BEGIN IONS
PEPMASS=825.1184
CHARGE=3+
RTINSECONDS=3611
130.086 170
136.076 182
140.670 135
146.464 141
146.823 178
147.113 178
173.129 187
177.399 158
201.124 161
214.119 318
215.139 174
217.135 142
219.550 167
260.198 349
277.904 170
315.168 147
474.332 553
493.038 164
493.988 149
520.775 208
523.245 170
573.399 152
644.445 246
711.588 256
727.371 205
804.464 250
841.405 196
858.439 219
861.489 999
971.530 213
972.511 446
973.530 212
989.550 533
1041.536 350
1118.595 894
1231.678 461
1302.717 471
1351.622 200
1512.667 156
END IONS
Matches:
- VNTSSALANISLALEQGC[Carbamidomethyl]AVTLLK (prob. 99%)
Mods: carbamidomethylation on C18; Elemental formula: C106H185N29O36S; Calculated mass: 2472.3258 Da; Mass error: +3.1 ppm; Intensity explained: 74%; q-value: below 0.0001
Fragment matches:
y1 147.113
y2 260.198
y4 474.332
y5 573.399
y6 644.445
y7 804.464
y8 861.489
y9 989.550
y10 1118.595
y11 1231.678
y12 1302.717
b2 214.119
b3 315.168
b9 858.439
b10 971.530
y1-NH3 130.086
y9-NH3 972.511
b8-NH3 727.371
b9-NH3 841.405
b11-NH3 1041.536
internal IS-CO 173.129
internal IS 201.124
internal TL 215.139

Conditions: Organism: Mus musculus. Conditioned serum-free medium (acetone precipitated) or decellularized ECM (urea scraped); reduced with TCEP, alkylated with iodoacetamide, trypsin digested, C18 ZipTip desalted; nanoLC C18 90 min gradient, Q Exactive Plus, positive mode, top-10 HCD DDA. enzyme=trypsin. Method used for fragmentation: HCD.